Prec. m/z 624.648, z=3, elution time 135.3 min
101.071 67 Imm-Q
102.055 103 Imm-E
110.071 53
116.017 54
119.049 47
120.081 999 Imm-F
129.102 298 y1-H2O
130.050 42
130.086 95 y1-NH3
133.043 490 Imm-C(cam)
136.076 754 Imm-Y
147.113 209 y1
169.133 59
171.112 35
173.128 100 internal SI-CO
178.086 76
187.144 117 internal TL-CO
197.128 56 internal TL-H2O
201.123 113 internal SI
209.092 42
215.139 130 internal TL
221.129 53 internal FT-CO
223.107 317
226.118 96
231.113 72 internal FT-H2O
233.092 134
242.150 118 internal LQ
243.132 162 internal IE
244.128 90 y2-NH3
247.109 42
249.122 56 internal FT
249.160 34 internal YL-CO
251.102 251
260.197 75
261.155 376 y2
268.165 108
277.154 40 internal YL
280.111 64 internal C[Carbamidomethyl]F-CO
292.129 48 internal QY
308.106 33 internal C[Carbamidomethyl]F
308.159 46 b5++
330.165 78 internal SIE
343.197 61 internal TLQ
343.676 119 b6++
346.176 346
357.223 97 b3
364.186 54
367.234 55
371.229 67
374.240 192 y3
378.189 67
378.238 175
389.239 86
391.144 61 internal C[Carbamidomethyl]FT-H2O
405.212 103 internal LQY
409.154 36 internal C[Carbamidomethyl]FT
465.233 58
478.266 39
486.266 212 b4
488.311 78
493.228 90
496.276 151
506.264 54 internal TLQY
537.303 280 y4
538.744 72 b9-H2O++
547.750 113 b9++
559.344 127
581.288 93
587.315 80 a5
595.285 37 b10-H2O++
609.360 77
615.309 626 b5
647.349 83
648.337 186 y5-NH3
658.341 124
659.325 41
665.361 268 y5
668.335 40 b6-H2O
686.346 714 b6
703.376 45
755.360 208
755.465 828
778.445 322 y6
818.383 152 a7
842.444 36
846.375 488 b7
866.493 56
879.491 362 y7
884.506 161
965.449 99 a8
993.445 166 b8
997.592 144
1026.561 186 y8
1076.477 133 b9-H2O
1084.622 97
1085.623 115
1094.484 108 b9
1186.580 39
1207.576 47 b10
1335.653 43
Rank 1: RSIEEAC[Carbamidomethyl]FTLQYLNK
ID confidence: firm
Chemical formula: C82H130N22O26S
Matched intensity: 67%
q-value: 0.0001
From protein: Microtubule-associated protein 1B (MAP1B, P46821)
Protein positions: 376-390
Precursor neutral mass: 1870.922 Da
Probable co-eluting peptide: YSLEPVAVELK/2 at m/z 624.35, with b2 = 251.102; y2 = 260.197; b3 = 364.186; y3 = 389.239; y4 = 488.311; b4 = 493.228; y5 = 559.344; y7 = 755.465; y8 = 884.506; y9 = 997.592; y10 = 1084.622

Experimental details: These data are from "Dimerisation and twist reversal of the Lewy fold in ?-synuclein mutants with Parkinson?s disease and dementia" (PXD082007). The sample analysed here came from Homo sapiens. Sample conditions: material: brain; extract: sarkosyl-insoluble fraction; method: label-free LC-MS/MS, Q Exactive Plus. The protease used was trypsin. Note that fragmentation was by HCD.